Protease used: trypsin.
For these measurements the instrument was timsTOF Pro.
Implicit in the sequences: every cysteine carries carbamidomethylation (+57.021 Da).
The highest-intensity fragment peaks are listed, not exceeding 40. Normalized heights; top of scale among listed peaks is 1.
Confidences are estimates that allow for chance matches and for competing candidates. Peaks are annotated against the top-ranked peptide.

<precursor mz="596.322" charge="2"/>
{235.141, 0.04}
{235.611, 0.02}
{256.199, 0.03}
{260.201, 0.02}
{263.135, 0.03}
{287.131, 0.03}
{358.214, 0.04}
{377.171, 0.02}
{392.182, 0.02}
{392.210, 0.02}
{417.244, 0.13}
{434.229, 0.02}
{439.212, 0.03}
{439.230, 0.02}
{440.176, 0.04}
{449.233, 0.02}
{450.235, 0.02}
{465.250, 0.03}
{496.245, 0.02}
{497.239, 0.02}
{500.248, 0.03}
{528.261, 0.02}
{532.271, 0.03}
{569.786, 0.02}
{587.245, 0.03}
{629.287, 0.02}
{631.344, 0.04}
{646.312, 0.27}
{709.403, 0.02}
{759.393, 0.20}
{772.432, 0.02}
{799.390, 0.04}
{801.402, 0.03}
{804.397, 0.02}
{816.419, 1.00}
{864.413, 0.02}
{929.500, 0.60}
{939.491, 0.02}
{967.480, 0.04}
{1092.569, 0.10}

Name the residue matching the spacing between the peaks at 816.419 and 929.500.
Measured gap 113.081 versus residue mass 113.084: a match to leucine or isoleucine (L/I).

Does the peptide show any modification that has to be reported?
No, nothing to report.

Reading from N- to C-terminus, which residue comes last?
R = arginine.

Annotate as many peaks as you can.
{"235.14": "a2", "263.14": "b2", "287.13": "y2-NH3", "358.21": "b3-H2O", "417.24": "y3", "465.25": "y8(2+)", "532.27": "y4", "629.29": "y5-NH3", "646.31": "y5", "759.39": "y6", "799.39": "y7-NH3", "816.42": "y7", "929.50": "y8", "1092.57": "y9"}

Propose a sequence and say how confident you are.
VYIGINDLER, 99%

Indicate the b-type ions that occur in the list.
b2.

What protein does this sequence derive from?
Collectin-11 (LOC113096494, A0A6P6P900, Carassius auratus), residues 207 to 216; number of other genes with the same peptide: 12.

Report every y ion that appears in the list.
y3, y4, y5, y6, y7, y8 and y9.